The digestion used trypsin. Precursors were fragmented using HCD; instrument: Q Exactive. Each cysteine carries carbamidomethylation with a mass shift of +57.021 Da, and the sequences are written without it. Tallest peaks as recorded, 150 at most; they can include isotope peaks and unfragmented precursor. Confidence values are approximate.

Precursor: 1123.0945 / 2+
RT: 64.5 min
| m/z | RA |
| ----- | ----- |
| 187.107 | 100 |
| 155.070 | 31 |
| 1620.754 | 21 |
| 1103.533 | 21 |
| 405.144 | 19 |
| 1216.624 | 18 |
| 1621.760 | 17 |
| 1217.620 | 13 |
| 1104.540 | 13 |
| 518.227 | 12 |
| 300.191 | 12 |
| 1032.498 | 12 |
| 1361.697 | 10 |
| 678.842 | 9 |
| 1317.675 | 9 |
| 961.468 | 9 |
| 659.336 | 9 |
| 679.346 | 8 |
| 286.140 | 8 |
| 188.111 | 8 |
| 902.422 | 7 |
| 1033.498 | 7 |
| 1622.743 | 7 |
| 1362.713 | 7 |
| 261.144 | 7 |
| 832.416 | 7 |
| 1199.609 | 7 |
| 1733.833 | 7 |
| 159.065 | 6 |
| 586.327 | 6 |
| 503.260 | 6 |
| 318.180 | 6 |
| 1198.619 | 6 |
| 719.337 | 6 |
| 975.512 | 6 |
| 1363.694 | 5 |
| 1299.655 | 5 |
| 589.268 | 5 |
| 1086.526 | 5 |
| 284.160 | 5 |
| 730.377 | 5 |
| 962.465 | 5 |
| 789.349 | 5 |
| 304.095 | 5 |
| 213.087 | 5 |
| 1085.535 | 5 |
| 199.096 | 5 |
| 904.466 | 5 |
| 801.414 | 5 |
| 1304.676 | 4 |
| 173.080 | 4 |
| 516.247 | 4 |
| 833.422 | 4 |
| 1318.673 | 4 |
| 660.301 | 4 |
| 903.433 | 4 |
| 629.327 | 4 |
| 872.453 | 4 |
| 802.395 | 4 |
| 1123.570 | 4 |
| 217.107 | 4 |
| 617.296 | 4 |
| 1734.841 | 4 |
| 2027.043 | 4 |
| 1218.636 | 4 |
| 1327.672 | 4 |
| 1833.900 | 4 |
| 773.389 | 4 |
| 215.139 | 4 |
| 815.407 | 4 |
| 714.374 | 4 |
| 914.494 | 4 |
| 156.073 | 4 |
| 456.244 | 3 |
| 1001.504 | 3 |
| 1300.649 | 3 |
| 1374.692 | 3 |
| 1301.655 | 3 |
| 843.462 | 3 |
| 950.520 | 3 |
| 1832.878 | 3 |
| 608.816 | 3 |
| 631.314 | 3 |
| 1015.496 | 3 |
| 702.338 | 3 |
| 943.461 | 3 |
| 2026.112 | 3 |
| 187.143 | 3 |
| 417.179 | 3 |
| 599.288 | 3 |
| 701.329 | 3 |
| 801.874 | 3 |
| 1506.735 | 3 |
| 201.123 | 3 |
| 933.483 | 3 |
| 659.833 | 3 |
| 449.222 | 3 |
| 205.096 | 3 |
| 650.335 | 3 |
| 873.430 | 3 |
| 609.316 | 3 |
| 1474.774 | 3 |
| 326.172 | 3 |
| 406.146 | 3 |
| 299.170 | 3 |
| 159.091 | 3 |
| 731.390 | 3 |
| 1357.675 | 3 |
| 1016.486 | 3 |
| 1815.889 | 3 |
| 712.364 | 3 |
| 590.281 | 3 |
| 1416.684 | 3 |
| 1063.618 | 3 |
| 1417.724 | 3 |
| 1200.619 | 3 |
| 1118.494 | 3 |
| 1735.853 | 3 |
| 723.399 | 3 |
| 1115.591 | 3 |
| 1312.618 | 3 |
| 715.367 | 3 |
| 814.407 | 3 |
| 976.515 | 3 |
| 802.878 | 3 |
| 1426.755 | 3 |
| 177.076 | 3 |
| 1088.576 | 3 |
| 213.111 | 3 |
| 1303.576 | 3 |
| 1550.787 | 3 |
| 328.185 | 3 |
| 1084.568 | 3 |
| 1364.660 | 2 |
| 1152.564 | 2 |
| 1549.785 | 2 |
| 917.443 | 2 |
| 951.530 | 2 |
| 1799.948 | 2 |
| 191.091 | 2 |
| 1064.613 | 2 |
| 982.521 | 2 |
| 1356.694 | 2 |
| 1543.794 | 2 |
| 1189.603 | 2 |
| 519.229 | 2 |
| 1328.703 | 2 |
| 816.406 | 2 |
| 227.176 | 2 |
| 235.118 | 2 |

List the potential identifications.
GFLGQSELEAALTGMDLVIIPA 0.99

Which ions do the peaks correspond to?
187.107 y2; 187.143 int(LT-CO); 188.111 y2+i; 205.096 b2; 215.139 int(LT); 227.176 int(II); 299.170 int(LGQ); 300.191 y3; 304.095 int(GMD); 318.180 b3; 328.185 int(DLV); 405.144 int(TGMD); 406.146 int(TGMD)+i; 417.179 int(GMDL); 503.260 b5; 590.281 b6; 701.329 b7-H2O; 719.337 b7; 814.407 b8-H2O; 815.407 b8-NH3; 816.406 b8-NH3+i; 832.416 b8; 833.422 b8+i; 943.461 b9-H2O; 961.468 b9; 962.465 b9+i; 1032.498 b10; 1033.498 b10+i; 1085.535 b11-H2O; 1086.526 b11-NH3; 1103.533 b11; 1104.540 b11+i; 1198.619 b12-H2O; 1199.609 b12-NH3; 1200.619 b12-NH3+i; 1216.624 b12; 1217.620 b12+i; 1299.655 b13-H2O; 1300.649 b13-H2O+i; 1301.655 b13-H2O+2i; 1317.675 b13; 1318.673 b13+i; 1356.694 b14-H2O; 1357.675 b14-NH3; 1374.692 b14; 1620.754 b16; 1621.760 b16+i; 1733.833 b17; 1734.841 b17+i; 1735.853 b17+2i; 1815.889 b18-NH3; 1832.878 b18

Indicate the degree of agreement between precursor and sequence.
m/z calculated: 1123.0929. Resulting error: +1.5 ppm.

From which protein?
malate dehydrogenase (LOC104228472, A0A1U7WX30, Nicotiana sylvestris), residues 100 to 121 (other genes whose proteins hold it: 1).

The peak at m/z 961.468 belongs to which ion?
The identity of the m/z 961.468 peak is b9: the first 9 residues (GFLGQSELE), charge 1+.

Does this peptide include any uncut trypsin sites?
No site was missed.